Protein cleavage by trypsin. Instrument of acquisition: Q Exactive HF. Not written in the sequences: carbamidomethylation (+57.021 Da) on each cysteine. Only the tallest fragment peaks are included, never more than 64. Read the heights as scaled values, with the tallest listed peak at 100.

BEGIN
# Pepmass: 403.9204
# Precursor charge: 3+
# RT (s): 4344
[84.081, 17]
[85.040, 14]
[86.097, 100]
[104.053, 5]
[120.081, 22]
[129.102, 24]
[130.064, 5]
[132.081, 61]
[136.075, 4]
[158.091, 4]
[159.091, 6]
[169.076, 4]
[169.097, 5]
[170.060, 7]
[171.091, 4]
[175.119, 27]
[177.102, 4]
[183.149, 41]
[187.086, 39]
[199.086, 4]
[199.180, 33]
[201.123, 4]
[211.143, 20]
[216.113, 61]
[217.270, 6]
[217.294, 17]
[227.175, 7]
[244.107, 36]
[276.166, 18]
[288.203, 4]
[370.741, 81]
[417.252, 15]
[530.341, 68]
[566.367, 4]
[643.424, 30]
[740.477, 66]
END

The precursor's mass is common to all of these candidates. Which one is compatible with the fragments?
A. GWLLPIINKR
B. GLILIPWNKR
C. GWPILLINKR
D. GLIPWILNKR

Choose A, GWLLPIINKR.

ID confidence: almost certain
Labelled peaks: 84.081 K-NH3 immonium; 86.097 L/I immonium; 158.091 y1-NH3+; 159.091 W immonium; 175.119 y1+; 183.149 internal LP-CO; 199.180 internal LL-CO; 211.143 internal LP; 216.113 a2+; 227.175 internal LL; 244.107 b2+; 370.741 y6++; 417.252 y3+; 530.341 y4+; 566.367 internal PIINK; 643.424 y5+; 740.477 y6+